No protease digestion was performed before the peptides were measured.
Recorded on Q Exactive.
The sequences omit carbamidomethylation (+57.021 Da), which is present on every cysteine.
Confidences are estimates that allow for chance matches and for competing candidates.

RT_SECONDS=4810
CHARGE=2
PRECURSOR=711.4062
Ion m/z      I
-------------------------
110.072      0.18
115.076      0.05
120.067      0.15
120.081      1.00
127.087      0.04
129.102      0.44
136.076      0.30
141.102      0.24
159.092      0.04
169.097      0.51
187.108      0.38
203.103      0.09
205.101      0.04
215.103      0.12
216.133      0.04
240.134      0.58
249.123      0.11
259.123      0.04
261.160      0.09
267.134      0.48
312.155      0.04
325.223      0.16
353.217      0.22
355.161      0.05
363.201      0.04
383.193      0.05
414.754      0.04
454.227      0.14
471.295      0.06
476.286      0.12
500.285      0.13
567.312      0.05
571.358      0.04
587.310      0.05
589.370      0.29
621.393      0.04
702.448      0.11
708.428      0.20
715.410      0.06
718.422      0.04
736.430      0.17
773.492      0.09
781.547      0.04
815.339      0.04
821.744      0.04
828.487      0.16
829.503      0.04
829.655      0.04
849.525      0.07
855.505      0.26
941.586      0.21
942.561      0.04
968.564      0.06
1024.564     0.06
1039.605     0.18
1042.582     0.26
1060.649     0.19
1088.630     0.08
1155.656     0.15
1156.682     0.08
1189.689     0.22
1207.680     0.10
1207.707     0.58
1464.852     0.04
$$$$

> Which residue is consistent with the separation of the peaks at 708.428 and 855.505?
Spacing 147.077 -> phenylalanine (F), residue mass 147.068.

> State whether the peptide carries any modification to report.
No, none.

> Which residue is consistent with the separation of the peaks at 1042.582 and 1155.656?
With a residue mass of 113.084, leucine or isoleucine (L/I) matches the gap of 113.074.

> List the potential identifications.
DVPAALFSKLLFT
Certainty: confident

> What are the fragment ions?
  120.081 imm. F
  1207.707 y11
  240.134 int PAA
  169.097 int PA
  267.134 y2
  187.108 a2
  855.505 y7
  1042.582 b10
  141.102 int PA-CO
  353.217 int PAAL
  1189.689 y11-H2O
  708.428 y6
  1039.605 y9
  120.067 y1
  1155.656 b11
  454.227 b5
  500.285 int PAALF
  476.286 y8-NH3++
  215.103 b2
  249.123 y2-H2O
  261.160 int LF
  968.564 y8
  1024.564 b10-H2O
  567.312 b6
  383.193 b4
  312.155 b3
  363.201 int FSK
  216.133 int SK
  621.393 y5

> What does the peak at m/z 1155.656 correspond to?
The peak at m/z 1155.656 comes from b11, that is, the first 11 residues (DVPAALFSKLL), charge 1+.

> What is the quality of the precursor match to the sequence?
With a calculated m/z of 711.4056, the error comes to +0.9 ppm.

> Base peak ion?
That's imm. F at m/z 120.081, in other words the immonium ion of phenylalanine.

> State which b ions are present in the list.
b2, b3, b4, b5, b6, b10 and b11.